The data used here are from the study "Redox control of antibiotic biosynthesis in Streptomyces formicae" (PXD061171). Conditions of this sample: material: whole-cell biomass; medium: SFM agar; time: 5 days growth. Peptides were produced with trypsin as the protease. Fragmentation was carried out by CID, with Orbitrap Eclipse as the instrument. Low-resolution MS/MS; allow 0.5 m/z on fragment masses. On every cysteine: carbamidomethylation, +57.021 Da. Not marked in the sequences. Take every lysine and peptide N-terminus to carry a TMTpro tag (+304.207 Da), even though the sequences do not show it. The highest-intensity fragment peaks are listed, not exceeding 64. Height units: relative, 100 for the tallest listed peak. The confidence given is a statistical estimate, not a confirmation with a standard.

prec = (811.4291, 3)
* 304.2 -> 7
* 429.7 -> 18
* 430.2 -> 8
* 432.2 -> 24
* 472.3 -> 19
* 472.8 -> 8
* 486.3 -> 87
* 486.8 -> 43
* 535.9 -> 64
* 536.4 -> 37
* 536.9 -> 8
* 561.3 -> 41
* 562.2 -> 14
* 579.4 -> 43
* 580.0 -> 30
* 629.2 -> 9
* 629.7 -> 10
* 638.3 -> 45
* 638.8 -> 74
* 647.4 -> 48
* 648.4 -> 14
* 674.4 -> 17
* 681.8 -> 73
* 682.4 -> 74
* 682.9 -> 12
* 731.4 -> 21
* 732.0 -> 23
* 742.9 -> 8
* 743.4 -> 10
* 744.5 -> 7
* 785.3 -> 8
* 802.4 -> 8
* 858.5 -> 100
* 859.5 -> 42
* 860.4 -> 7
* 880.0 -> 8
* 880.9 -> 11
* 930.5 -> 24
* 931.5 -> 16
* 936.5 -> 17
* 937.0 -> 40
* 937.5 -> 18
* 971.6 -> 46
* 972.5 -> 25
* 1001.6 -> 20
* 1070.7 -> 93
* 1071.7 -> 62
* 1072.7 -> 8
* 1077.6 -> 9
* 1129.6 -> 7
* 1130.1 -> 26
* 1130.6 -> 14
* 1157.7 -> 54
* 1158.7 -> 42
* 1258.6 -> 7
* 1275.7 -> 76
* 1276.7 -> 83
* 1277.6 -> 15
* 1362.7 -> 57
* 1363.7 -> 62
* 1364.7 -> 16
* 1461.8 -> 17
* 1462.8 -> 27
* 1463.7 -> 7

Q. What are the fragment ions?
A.
m/z 304.2: y(2)
m/z 432.2: y(3)
m/z 561.3: y(4)
m/z 562.2: y(4) M+1
m/z 638.3: y(10)^2+
m/z 647.4: b(3)
m/z 648.4: b(3) M+1
m/z 674.4: y(5)
m/z 681.8: y(11)^2+
m/z 731.4: y(12)^2+
m/z 742.9: b(11)-18^2+
m/z 802.4: y(6)
m/z 858.5: b(5)
m/z 859.5: b(5) M+1
m/z 880.0: b(13)^2+
m/z 930.5: y(7)
m/z 931.5: y(7) M+1
m/z 937.0: b(14)^2+
m/z 971.6: b(6)
m/z 972.5: b(6) M+1
m/z 1070.7: b(7)
m/z 1071.7: b(7) M+1
m/z 1077.6: y(8)
m/z 1129.6: b(17)^2+
m/z 1157.7: b(8)
m/z 1158.7: b(8) M+1
m/z 1258.6: y(10)-17
m/z 1275.7: y(10)
m/z 1362.7: y(11)
m/z 1363.7: y(11) M+1
m/z 1461.8: y(12)

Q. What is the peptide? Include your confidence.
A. LNDPNIVSPTFQQLEQER
Confidence: high, 99%

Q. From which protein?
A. UPF0182 protein KY5_5326 (KY5_5326, A0A291QFT9), residues 384 to 401.

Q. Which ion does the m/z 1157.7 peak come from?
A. The ion observed at m/z 1157.7 is b(8). It represents the first 8 residues (LNDPNIVS), charge 1+.